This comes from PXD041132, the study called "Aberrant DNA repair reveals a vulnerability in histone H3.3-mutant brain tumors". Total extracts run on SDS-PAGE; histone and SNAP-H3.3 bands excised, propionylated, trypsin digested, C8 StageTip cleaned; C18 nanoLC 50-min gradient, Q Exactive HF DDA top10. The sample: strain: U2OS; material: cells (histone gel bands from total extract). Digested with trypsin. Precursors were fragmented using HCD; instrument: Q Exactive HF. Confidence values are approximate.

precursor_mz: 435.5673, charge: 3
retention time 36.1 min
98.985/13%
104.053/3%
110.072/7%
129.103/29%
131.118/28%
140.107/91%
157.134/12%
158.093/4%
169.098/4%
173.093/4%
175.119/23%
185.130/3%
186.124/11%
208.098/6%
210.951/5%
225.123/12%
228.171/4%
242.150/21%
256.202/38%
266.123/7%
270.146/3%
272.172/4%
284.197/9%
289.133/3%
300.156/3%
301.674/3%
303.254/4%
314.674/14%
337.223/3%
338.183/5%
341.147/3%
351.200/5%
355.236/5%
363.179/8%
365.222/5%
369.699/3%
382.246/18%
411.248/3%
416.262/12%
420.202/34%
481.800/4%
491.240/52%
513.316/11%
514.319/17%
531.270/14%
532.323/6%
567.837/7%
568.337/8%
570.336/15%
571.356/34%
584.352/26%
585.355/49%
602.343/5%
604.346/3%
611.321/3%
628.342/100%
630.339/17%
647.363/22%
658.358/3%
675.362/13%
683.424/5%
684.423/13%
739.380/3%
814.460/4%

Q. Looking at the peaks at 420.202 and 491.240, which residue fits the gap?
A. The match is alanine (A): gap 71.038, residue mass 71.037.

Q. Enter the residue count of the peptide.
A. Residues: 13.

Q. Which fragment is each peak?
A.
y1 175.119
y4 420.202
y5 491.240
y6 675.362
y6^2 338.183
b3 266.123
b4 363.179
b6 531.270
b7 630.339
b8 814.460
y1-NH3 158.093
y2-NH3 289.133
a7 602.343
int AVK[Propionyl] 355.236
int PPAV 365.222
imm. M 104.053
imm. H 110.072

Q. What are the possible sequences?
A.
  AGHPPAVK[Propionyl]AGGMR [90%]

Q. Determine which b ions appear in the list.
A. b3, b4, b6, b7 and b8.

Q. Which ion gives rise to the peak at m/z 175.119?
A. m/z 175.119 is identified as y1, representing the last residue (R), charge 1+.